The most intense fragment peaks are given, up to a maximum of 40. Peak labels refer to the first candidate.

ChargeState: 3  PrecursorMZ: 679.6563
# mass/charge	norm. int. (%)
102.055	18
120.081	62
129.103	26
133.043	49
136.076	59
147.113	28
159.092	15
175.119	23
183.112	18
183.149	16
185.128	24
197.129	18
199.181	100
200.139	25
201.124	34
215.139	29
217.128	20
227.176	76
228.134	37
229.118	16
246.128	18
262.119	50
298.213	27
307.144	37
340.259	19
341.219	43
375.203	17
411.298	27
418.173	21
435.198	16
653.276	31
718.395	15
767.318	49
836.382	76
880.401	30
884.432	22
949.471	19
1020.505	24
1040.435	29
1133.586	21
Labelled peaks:
102.055: imm(E)
129.103: y1-H2O
133.043: imm(C(cam))
147.113: y1
199.181: a2
227.176: b2
307.144: y2
341.219: b3
418.173: y3-NH3
435.198: y3
653.276: y5
767.318: y6
880.401: y7
884.432: b8
1040.435: y8
Leading candidate: IINLEDGEIC(+57.02)LNSMQC(+57.02)K (0.99)
Modifications: carbamidomethylation on C10 and carbamidomethylation on C16 | Species: Mus musculus | Precursor neutral mass: 2035.947 Da | Cleavage: one end was not made by the enzyme | Order taken from the database: L4-E8, S13-M14

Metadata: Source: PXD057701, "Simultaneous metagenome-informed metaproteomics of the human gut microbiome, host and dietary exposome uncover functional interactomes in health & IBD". Organisms in this study: Homo sapiens and Mus musculus. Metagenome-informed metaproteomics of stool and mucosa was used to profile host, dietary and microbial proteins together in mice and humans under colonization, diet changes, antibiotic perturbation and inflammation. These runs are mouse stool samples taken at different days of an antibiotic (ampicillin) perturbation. Enzyme: trypsin. Peptide fragmentation: HCD.